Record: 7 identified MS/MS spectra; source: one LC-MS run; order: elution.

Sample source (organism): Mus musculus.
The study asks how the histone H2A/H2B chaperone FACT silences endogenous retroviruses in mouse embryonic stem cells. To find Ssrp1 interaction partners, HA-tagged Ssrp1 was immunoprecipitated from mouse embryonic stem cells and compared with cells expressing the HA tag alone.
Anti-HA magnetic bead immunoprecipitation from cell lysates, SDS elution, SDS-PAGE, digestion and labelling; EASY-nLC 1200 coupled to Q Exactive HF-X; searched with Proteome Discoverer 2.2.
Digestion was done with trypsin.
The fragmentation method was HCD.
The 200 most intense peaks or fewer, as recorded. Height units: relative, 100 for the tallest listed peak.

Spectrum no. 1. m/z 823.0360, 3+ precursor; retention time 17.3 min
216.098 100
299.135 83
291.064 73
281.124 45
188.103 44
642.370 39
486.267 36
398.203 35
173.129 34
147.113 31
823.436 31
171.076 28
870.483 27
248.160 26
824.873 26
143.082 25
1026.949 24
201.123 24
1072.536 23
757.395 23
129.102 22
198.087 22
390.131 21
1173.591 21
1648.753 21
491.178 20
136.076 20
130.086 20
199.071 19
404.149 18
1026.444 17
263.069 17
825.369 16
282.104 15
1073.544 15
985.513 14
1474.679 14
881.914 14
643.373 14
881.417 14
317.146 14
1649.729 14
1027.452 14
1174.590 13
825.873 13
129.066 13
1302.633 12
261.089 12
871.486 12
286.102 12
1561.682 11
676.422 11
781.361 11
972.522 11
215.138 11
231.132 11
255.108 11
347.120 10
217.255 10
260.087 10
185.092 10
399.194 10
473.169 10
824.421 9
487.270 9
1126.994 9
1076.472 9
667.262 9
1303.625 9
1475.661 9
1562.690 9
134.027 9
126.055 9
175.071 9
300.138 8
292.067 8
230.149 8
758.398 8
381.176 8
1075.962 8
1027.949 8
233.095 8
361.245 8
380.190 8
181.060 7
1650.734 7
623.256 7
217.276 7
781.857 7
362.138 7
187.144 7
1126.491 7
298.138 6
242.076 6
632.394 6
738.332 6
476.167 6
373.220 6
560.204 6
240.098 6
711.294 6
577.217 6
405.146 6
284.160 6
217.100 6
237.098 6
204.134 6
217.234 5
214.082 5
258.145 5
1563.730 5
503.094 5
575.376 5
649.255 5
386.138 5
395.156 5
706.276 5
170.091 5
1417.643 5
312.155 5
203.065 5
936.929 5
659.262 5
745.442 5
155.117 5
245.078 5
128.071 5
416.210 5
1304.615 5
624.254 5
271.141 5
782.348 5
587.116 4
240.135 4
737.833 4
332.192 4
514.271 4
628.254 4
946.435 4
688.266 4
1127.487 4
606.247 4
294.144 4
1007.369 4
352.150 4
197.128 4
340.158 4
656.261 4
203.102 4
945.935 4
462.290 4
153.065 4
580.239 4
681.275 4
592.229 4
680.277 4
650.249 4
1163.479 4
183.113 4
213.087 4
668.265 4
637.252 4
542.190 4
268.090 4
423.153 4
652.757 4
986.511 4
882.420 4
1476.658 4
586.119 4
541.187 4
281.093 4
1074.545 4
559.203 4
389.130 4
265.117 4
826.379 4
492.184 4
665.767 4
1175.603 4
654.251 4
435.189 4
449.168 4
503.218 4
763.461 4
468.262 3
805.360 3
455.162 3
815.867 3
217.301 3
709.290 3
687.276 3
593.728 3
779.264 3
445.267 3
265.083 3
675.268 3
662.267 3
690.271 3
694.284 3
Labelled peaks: 147.11 is y1 +K; 332.19 is y3 +GQ; 486.27 is y5 +PG; 642.37 is y6 +R; 757.40 is y7 +D; 870.48 is y8 +I; 985.51 is y9 +D; 1072.54 is y10 +S; 1173.59 is y11 +T; 1302.63 is y12 +E; 1417.64 is y13 +D; 1474.68 is y14 +G; 737.83 is y14^2; 1561.68 is y15 +S; 781.36 is y15^2; 1648.75 is y16 +S; 824.87 is y16^2; 881.42 is y17^2 +I; 945.94 is y18^2 +E; 1026.44 is y19^2 +C[+58.0055]; 1075.96 is y20^2 +V; 1126.49 is y21^2 +T; 216.10 is b2 +NT; 317.15 is b3 +T; 416.21 is b4 +V; 577.22 is b5 +C[+58.0055]; 706.28 is b6 +E; 129.10 is y1-H2O; 130.09 is y1-NH3; 258.15 is y2-NH3; 815.87 is y16-H2O^2; 936.93 is y18-H2O^2; 198.09 is b2-H2O; 199.07 is b2-NH3; 299.14 is b3-H2O; 398.20 is b4-H2O; 399.19 is b4-NH3; 560.20 is b5-NH3; 688.27 is b6-H2O; 188.10 is a2; 173.13 is internal TV-CO; 175.07 is internal SS; 183.11 is internal TV-H2O; 185.09 is internal TT-H2O; 201.12 is internal TV; 203.07 is internal SD; 203.10 is internal TT; 233.10 is internal VC[+58.0055]-CO; 242.08 is internal SGD-H2O; 245.08 is internal DE; 260.09 is internal SGD; 261.09 is internal VC[+58.0055]; 263.07 is internal C[+58.0055]E-CO; 291.06 is internal C[+58.0055]E; 347.12 is internal SSGD; 362.14 is internal TVC[+58.0055]; 386.14 is internal C[+58.0055]EI-H2O; 389.13 is internal SGDE; 390.13 is internal VC[+58.0055]E; 404.15 is internal C[+58.0055]EI; 491.18 is internal TVC[+58.0055]E; 503.22 is internal VC[+58.0055]EI; 217.10 is b2 M+1; 292.07 is internal C[+58.0055]E M+1; 300.14 is b3-H2O M+1; 487.27 is y5 M+1; 492.18 is internal TVC[+58.0055]E M+1; 643.37 is y6 M+1; 738.33 is y14^2 M+1; 758.40 is y7 M+1; 781.86 is y15^2 M+1; 825.37 is y16^2 M+1; 825.87 is y16^2 M+2; 826.38 is y16^2 M+3; 871.49 is y8 M+1; 881.91 is y17^2 M+1; 882.42 is y17^2 M+2; 946.44 is y18^2 M+1; 986.51 is y9 M+1; 1026.95 is y19^2 M+1; 1027.45 is y19^2 M+2; 1027.95 is y19^2 M+3; 1073.54 is y10 M+1; 1074.55 is y10 M+2; 1076.47 is y20^2 M+1; 1126.99 is y21^2 M+1; 1127.49 is y21^2 M+2; 1174.59 is y11 M+1; 1175.60 is y11 M+2; 1303.63 is y12 M+1; 1562.69 is y15 M+1
Candidate peptides:
1. NTTVC[+58.0055]EISSGDETSDIDRPGGQK (confidence 0.90)

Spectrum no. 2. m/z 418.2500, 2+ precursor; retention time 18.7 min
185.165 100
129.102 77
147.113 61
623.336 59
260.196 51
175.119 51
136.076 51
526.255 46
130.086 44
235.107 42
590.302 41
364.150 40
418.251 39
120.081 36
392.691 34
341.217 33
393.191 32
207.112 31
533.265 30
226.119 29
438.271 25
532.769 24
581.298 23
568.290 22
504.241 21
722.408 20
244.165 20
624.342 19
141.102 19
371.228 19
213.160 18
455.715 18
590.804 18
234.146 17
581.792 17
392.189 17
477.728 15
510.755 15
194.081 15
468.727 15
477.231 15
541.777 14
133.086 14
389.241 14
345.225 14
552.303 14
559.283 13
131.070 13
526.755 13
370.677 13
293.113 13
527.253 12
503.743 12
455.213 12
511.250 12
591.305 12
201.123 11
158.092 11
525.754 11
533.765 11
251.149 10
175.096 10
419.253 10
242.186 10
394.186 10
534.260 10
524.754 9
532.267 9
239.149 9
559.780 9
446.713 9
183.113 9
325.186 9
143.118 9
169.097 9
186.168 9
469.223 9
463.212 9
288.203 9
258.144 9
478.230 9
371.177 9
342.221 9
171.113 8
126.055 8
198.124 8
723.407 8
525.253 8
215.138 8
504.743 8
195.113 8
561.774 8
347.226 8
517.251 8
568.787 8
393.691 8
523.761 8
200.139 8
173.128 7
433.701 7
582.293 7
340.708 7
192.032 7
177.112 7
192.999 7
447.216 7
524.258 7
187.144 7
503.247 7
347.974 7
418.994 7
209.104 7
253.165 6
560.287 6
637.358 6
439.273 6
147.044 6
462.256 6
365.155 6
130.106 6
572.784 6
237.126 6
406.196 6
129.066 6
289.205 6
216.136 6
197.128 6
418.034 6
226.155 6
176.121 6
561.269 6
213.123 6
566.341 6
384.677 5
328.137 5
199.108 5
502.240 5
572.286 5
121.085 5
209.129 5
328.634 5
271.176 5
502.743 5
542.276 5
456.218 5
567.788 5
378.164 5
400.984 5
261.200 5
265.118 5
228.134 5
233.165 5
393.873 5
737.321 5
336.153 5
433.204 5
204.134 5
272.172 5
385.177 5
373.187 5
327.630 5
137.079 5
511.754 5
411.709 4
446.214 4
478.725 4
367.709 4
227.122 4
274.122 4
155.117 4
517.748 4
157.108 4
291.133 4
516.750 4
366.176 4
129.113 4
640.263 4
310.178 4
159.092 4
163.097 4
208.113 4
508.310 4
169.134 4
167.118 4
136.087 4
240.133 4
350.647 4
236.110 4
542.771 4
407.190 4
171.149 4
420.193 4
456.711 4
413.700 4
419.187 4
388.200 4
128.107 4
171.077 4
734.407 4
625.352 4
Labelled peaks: 147.11 is y1 +K; 260.20 is y2 +L; 389.24 is y3 +E; 552.30 is y4 +Y; 623.34 is y5 +A; 722.41 is y6 +V; 213.16 is b2 +IV; 129.10 is y1-H2O; 130.09 is y1-NH3; 242.19 is y2-H2O; 371.23 is y3-H2O; 185.17 is a2; 418.25 is precursor^2; 364.15 is internal AYE; 406.20 is internal YEL; 477.23 is internal AYEL; 136.08 is immonium Y; 130.11 is y1-H2O M+1; 137.08 is immonium Y M+1; 186.17 is a2 M+1; 261.20 is y2 M+1; 365.16 is internal AYE M+1; 478.23 is internal AYEL M+1; 624.34 is y5 M+1; 723.41 is y6 M+1
Candidate peptides:
1. IVAYELK (confidence 0.99)

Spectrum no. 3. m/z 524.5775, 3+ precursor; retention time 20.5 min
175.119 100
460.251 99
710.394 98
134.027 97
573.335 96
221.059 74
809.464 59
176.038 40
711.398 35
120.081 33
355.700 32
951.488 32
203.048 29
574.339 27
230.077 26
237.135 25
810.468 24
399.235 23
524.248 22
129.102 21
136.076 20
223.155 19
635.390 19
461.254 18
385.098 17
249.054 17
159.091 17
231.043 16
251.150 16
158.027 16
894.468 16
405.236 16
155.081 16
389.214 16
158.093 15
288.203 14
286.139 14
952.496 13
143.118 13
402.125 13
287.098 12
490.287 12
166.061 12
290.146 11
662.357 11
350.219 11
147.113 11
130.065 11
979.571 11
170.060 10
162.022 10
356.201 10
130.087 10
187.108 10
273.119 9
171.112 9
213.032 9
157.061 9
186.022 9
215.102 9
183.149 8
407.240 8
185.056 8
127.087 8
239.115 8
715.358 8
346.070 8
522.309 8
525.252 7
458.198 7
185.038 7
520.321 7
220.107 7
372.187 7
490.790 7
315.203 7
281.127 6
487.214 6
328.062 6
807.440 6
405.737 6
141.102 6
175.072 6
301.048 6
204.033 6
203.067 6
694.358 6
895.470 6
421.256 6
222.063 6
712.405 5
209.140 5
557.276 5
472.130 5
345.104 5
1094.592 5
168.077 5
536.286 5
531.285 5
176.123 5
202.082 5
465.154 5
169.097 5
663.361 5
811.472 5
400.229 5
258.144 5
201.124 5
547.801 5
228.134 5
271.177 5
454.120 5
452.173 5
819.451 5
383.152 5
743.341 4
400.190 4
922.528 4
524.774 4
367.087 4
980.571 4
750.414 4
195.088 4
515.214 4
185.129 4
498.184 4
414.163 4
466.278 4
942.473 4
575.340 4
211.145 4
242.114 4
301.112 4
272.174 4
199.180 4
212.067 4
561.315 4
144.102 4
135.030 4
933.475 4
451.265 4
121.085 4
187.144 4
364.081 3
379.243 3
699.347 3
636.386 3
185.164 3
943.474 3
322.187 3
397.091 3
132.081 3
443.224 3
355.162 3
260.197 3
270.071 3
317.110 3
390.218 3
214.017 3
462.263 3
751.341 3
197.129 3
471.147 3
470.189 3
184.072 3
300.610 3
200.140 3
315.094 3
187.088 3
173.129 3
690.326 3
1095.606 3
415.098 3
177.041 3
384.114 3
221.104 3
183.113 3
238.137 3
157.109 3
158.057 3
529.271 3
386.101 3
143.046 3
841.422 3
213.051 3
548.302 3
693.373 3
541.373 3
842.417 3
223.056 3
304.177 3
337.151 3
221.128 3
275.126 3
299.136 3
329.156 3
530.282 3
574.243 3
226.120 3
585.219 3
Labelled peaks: 175.12 is y1 +R; 290.15 is y2 +D; 389.21 is y3 +V; 460.25 is y4 +A; 573.34 is y5 +I; 710.39 is y6 +H; 355.70 is y6^2; 809.46 is y7 +V; 405.24 is y7^2; 979.57 is y9 +GI; 490.29 is y9^2; 1094.59 is y10 +D; 547.80 is y10^2; 249.05 is b2 +C[+58.0055]S; 364.08 is b3 +D; 157.11 is y1-H2O; 158.09 is y1-NH3; 273.12 is y2-NH3; 372.19 is y3-NH3; 443.22 is y4-NH3; 693.37 is y6-NH3; 231.04 is b2-H2O; 346.07 is b3-H2O; 134.03 is a1; 221.06 is a2; 143.12 is internal GI-CO; 171.11 is internal GI; 175.07 is internal SD-CO; 185.06 is internal SD-H2O; 185.13 is internal IA; 187.11 is internal VD-CO; 202.08 is internal DN-CO; 203.07 is internal SD; 209.14 is internal VH-CO; 215.10 is internal VD; 223.16 is internal HI-CO; 230.08 is internal DN; 237.14 is internal VH; 251.15 is internal HI; 286.14 is internal DGI; 287.10 is internal NDG; 317.11 is internal SDN; 322.19 is internal HIA; 345.10 is internal DND; 350.22 is internal IVH; 402.13 is internal DNDG; 407.24 is internal GIVH; 421.26 is internal VHIA; 135.03 is a1 M+1; 176.12 is y1 M+1; 222.06 is a2 M+1; 238.14 is internal VH M+1; 356.20 is y6^2 M+1; 390.22 is y3 M+1; 405.74 is y7^2 M+1; 461.25 is y4 M+1; 490.79 is y9^2 M+1; 548.30 is y10^2 M+1; 574.34 is y5 M+1; 575.34 is y5 M+2; 711.40 is y6 M+1; 712.41 is y6 M+2; 810.47 is y7 M+1; 811.47 is y7 M+2; 980.57 is y9 M+1
Candidate peptides:
1. C[+58.0055]SDNDGIVHIAVDR (confidence 0.90)

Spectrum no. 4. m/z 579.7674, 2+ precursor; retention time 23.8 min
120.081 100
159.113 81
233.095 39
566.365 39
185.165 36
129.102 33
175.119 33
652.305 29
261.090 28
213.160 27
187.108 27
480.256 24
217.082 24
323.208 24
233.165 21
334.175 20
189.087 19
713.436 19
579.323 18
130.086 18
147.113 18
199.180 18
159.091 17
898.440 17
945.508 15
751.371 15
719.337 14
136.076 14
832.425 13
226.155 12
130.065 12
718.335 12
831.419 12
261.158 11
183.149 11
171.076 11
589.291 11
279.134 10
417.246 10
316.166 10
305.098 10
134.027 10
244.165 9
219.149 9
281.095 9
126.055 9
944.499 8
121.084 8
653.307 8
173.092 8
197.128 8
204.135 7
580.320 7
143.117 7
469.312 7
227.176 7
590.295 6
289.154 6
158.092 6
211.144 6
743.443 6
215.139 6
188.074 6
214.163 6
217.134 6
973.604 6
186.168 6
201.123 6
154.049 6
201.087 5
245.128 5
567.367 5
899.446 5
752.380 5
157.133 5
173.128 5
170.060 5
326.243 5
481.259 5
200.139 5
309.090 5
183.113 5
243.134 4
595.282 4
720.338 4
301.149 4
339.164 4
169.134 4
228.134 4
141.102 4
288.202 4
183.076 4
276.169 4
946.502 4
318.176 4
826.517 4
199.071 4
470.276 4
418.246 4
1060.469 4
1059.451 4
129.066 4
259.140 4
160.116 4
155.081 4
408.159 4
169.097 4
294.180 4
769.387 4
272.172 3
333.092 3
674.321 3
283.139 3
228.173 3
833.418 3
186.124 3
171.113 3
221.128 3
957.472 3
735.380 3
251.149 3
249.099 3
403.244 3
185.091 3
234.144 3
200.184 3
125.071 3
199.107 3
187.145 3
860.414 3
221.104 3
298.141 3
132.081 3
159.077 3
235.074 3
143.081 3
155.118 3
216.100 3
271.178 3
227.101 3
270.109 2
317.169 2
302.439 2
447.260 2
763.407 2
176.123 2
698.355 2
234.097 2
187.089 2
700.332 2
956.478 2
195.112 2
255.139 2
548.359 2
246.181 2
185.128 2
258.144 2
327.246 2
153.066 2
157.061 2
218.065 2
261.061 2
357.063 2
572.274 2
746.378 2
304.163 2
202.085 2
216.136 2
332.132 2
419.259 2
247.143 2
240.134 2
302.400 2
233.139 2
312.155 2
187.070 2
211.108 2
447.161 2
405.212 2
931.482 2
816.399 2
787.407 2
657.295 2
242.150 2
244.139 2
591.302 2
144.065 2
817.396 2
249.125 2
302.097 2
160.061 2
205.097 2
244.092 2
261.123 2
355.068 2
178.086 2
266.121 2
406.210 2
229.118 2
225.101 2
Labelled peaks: 175.12 is y1 +R; 276.17 is y2 +T; 480.26 is y4 +GF; 595.28 is y5 +D; 298.14 is y5^2; 652.31 is y6 +G; 751.37 is y7 +V; 898.44 is y8 +F; 1059.45 is y9 +C[+58.0055]; 261.09 is b2 +VC[+58.0055]; 408.16 is b3 +F; 158.09 is y1-NH3; 259.14 is y2-NH3; 406.21 is y3-NH3; 233.10 is a2; 304.16 is internal FVG; 120.08 is immonium F; 121.08 is immonium F M+1; 176.12 is y1 M+1; 234.10 is a2 M+1; 481.26 is y4 M+1; 653.31 is y6 M+1; 752.38 is y7 M+1; 899.45 is y8 M+1
Candidate peptides:
1. VC[+58.0055]FVGDGFTR (confidence 0.90)

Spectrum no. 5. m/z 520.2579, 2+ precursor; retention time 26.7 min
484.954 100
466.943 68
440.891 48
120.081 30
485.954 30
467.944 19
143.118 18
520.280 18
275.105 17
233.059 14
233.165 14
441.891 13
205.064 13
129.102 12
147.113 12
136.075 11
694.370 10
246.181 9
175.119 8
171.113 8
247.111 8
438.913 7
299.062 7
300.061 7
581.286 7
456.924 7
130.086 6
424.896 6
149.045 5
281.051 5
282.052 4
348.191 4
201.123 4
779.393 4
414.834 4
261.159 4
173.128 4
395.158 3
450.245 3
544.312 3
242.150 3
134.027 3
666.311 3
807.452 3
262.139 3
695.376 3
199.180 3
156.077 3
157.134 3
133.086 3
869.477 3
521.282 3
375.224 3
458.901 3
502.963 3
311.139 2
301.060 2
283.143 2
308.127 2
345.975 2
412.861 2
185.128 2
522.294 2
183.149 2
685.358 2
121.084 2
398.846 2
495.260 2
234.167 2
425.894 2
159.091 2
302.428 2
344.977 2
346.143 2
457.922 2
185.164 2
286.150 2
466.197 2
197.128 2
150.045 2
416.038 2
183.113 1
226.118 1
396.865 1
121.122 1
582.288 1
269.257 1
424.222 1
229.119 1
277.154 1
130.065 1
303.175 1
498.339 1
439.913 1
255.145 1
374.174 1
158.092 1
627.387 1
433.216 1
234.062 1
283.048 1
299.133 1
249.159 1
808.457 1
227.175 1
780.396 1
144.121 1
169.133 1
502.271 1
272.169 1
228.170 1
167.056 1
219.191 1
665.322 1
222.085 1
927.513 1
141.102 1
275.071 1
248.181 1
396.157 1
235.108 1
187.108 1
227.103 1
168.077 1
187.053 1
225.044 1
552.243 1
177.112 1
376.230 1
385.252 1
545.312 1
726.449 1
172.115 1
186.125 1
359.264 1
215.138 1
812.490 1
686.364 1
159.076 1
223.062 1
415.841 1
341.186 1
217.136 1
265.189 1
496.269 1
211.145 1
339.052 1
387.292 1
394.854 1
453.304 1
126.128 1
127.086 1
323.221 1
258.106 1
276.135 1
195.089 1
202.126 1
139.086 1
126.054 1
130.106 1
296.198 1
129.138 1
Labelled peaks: 175.12 is y1 +R; 303.18 is y2 +Q; 450.25 is y3 +F; 581.29 is y4 +M; 694.37 is y5 +L; 807.45 is y6 +I; 233.06 is b2 +C[+58.0055]A; 346.14 is b3 +I; 158.09 is y1-NH3; 286.15 is y2-NH3; 433.22 is y3-NH3; 134.03 is a1; 205.06 is a2; 120.08 is immonium F; 121.08 is immonium F M+1; 234.06 is b2 M+1; 582.29 is y4 M+1; 695.38 is y5 M+1; 808.46 is y6 M+1
Candidate peptides:
1. C[+58.0055]AILMFQR (confidence 0.90)

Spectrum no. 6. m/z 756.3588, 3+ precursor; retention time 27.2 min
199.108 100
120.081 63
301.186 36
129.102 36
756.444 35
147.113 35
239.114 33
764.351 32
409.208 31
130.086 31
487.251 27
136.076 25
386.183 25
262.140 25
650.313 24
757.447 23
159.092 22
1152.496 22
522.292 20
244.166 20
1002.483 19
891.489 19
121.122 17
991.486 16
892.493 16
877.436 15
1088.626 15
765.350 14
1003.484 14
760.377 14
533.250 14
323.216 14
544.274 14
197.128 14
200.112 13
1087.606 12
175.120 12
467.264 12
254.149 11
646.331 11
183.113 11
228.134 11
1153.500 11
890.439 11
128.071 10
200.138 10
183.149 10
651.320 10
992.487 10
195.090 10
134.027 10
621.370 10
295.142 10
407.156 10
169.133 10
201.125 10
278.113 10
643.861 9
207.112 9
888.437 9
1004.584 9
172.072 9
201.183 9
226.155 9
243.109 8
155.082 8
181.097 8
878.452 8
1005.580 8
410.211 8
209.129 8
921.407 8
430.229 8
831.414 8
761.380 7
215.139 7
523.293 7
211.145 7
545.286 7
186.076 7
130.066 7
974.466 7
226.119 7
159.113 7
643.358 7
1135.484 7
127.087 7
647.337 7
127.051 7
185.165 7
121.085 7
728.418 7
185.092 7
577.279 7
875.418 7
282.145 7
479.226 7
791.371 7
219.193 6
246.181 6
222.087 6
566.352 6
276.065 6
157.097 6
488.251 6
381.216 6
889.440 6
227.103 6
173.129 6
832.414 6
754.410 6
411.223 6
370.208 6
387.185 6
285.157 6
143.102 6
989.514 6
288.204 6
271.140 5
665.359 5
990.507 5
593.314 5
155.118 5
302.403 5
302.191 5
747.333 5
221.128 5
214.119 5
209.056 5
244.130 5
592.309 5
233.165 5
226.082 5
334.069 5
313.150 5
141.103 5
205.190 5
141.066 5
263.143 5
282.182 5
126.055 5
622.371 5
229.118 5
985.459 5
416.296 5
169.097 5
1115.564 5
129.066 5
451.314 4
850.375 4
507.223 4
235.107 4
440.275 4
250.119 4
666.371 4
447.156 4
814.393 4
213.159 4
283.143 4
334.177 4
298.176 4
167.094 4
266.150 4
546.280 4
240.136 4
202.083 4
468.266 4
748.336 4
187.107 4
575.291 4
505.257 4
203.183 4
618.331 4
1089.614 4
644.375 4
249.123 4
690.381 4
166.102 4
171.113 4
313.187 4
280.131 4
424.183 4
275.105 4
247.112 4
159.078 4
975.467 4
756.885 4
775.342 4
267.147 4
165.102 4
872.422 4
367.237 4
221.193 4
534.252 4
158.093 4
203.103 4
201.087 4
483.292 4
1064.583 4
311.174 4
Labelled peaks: 147.11 is y1 +K; 244.17 is y2 +P; 301.19 is y3 +G; 430.23 is y4 +E; 487.25 is y5 +G; 244.13 is y5^2; 650.31 is y6 +Y; 764.35 is y7 +N; 877.44 is y8 +L; 991.49 is y9 +N; 1152.50 is y10 +C[+58.0055]; 239.11 is b2 +TH; 386.18 is b3 +F; 533.25 is b4 +F; 646.33 is b5 +L; 760.38 is b6 +N; 831.41 is b7 +A; 888.44 is b8 +G; 1002.48 is b9 +N; 1115.56 is b10 +L; 129.10 is y1-H2O; 130.09 is y1-NH3; 226.16 is y2-H2O; 747.33 is y7-NH3; 974.47 is y9-NH3; 814.39 is b7-NH3; 985.46 is b9-NH3; 505.26 is a4; 243.11 is internal NAG; 285.16 is internal GNL; 407.16 is internal YGEG; 545.29 is internal HFFL; 120.08 is immonium F; 136.08 is immonium Y; 121.09 is immonium F M+1; 302.19 is y3 M+1; 387.19 is b3 M+1; 488.25 is y5 M+1; 534.25 is b4 M+1; 647.34 is b5 M+1; 651.32 is y6 M+1; 748.34 is y7-NH3 M+1; 761.38 is b6 M+1; 765.35 is y7 M+1; 832.41 is b7 M+1; 889.44 is b8 M+1; 975.47 is y9-NH3 M+1; 992.49 is y9 M+1; 1003.48 is b9 M+1; 1153.50 is y10 M+1
Candidate peptides:
1. THFFLNAGNLC[+58.0055]NLNYGEGPK (confidence 0.90)

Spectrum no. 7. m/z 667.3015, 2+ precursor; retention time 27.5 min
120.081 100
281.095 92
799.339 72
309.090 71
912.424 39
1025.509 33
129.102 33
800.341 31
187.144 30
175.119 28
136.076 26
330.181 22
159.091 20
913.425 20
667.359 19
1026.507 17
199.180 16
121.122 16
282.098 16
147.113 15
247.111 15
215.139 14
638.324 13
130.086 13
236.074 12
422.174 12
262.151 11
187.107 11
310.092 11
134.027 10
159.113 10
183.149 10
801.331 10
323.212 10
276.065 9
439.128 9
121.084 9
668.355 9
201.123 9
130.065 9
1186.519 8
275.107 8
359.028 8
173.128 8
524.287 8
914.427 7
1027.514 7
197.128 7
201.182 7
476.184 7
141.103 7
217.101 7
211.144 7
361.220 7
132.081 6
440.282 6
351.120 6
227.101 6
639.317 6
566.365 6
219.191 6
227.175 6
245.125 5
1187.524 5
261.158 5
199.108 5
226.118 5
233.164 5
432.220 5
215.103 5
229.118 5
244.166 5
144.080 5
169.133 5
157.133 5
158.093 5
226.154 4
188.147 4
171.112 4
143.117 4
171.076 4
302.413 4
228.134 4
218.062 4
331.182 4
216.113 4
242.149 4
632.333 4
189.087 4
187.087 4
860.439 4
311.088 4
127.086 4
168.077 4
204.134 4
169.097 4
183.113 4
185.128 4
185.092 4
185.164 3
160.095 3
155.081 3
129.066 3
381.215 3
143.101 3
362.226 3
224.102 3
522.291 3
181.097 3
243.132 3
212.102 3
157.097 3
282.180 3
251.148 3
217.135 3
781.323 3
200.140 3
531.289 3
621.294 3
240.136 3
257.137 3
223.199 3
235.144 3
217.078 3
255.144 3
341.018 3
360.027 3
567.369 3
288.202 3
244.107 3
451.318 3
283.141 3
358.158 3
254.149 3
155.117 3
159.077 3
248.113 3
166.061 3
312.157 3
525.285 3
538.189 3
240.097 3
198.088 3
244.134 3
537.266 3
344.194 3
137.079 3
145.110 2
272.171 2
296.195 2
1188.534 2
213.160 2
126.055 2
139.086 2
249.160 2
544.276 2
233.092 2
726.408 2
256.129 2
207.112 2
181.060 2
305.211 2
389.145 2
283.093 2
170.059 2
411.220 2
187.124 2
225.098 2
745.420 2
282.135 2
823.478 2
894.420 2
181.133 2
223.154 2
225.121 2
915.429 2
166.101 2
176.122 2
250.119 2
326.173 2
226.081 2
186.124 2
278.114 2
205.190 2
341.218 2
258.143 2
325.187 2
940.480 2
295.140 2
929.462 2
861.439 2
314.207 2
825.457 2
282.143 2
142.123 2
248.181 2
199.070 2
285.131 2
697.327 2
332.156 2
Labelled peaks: 175.12 is y1 +R; 262.15 is y2 +S; 361.22 is y3 +V; 524.29 is y4 +Y; 638.32 is y5 +N; 799.34 is y6 +C[+58.0055]; 912.42 is y7 +I; 1025.51 is y8 +L; 1186.52 is y9 +C[+58.0055]; 309.09 is b2 +FC[+58.0055]; 422.17 is b3 +L; 158.09 is y1-NH3; 245.13 is y2-NH3; 344.19 is y3-NH3; 621.29 is y5-NH3; 781.32 is y6-H2O; 894.42 is y7-H2O; 281.10 is a2; 159.11 is internal VS-CO; 169.10 is internal VS-H2O; 187.11 is internal VS; 199.18 is internal LI-CO; 227.18 is internal LI; 247.11 is internal C[+58.0055]L-CO; 250.12 is internal NY-CO; 275.11 is internal C[+58.0055]L; 276.07 is internal C[+58.0055]N; 278.11 is internal NY; 439.13 is internal C[+58.0055]NY; 120.08 is immonium F; 136.08 is immonium Y; 121.08 is immonium F M+1; 137.08 is immonium Y M+1; 176.12 is y1 M+1; 248.11 is internal C[+58.0055]L-CO M+1; 282.10 is a2 M+1; 310.09 is b2 M+1; 362.23 is y3 M+1; 800.34 is y6 M+1; 913.43 is y7 M+1; 914.43 is y7 M+2; 915.43 is y7 M+3; 1026.51 is y8 M+1; 1027.51 is y8 M+2; 1187.52 is y9 M+1; 1188.53 is y9 M+2
Candidate peptides:
1. FC[+58.0055]LIC[+58.0055]NYVSR (confidence 0.90)